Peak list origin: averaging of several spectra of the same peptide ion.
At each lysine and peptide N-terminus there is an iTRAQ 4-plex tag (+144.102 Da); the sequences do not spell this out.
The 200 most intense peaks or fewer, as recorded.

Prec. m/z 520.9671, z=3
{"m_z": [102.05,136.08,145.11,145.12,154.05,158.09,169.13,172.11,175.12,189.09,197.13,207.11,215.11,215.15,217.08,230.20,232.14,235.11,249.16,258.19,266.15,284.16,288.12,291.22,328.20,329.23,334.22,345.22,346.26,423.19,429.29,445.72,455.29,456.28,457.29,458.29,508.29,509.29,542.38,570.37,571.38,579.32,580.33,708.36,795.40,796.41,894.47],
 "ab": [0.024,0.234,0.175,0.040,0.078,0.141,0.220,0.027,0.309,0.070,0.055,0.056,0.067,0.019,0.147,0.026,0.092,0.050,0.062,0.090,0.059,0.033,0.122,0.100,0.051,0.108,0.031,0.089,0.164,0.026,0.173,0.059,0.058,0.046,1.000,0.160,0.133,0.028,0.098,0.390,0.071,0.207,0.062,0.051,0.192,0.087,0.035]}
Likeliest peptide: IAQIPVSEAYLGR
Estimated confidence: very high
Explained intensity: 87% | Backbone bonds with an ion: 12 of 12 | Source protein: ATP synthase subunit alpha, chloroplastic (atpA, P56757) | Position in protein: 95-107
Fragment annotation: y1 = 175.12, y2 = 232.14, y3 = 345.22, y4 = 508.29, y5 = 579.32, y6 = 708.36, y7 = 795.40, y8 = 894.47, b1 = 258.19, b2 = 329.23, b3 = 457.29, b4 = 570.37, y1-NH3 = 158.09, y2-NH3 = 215.11, y3-NH3 = 328.20, a1 = 230.20, a3 = 429.29, a4 = 542.38, internal PV-CO = 169.13, internal SE-CO = 189.09, internal PV = 197.13, internal AY-CO = 207.11, internal SE = 217.08, internal AY = 235.11, internal PVS-H2O = 266.15, internal PVS = 284.16, internal SEA = 288.12, imm. E = 102.05, imm. Y = 136.08, cleaved tag = 145.11, b3 13C = 458.29, y4 13C = 509.29, b4 13C = 571.38, y5 13C = 580.33, y7 13C = 796.41

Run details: The analysed material came from Arabidopsis thaliana. Fragmentation type: HCD.